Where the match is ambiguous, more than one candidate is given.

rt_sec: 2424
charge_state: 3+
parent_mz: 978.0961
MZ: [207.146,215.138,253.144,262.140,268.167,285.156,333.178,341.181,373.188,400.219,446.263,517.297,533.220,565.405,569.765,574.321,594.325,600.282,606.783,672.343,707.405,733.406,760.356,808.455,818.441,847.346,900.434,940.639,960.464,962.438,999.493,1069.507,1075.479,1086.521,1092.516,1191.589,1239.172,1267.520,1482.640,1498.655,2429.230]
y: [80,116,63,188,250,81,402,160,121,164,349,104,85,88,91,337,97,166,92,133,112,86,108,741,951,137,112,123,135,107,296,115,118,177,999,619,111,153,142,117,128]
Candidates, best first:
1) ATINPDKC(cam)VSC(cam)GM(ox)C(cam)MVNC(cam)PFGAIADK - fair, 75%
2) ATINPDKC(cam)VSC(cam)GMC(cam)M(ox)VNC(cam)PFGAIADK - speculative, 25%
Too few site-determining ions to place the modification firmly.
Protein: 4Fe-4S binding domain protein (ANACAC_03651, B0MJ46)
Residues: 189-214
Species: Anaerostipes caccae
Assignments under the best match: 215.138 internal TI; 262.140 y2; 268.167 b3-H2O; 333.178 y3; 341.181 internal PDK; 373.188 internal PFGA; 400.219 b4; 446.263 y4; 517.297 y5; 574.321 y6; 600.282 internal PDKC(cam)V; 818.441 y8; 900.434 b8; 960.464 y9-H2O; 999.493 b9; 1069.507 b10-NH3; 1075.479 y10-NH3; 1086.521 b10; 1092.516 y10; 1191.589 y11; 1482.640 y13

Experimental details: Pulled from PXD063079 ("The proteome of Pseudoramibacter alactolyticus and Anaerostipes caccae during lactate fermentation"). Organisms in this study: Anaerostipes caccae and Pseudoramibacter alactolyticus. Experimental condition: material: cells; time: mid-exponential phase. Protein digestion was performed with trypsin. Fragmentation by HCD; spectra measured on Q Exactive.